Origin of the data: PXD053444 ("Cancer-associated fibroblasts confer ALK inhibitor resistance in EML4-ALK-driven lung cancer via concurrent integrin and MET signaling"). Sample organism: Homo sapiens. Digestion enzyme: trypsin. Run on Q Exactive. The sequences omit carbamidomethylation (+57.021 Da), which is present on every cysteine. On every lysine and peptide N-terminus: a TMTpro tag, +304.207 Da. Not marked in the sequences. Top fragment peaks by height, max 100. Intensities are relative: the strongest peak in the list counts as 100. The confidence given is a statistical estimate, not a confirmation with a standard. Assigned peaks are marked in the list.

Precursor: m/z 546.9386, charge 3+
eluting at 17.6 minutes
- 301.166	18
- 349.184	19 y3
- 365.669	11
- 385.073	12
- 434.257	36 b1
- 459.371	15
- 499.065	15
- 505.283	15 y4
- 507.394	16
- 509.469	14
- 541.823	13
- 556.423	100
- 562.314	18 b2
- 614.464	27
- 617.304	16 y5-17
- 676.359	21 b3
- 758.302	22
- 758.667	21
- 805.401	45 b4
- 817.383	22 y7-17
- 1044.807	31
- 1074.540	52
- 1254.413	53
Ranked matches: {"EQNEAEERSSR": "99%"}
Modifications: only the fixed ones
Elemental formula: C58[13C]7H108N20[15N]2O27
Calculated mass: 1637.7930 Da
Mass error: +0.6 ppm
Bonds covered: 6 of 10
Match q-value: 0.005
Order taken from the database: A5-E7, S9-R11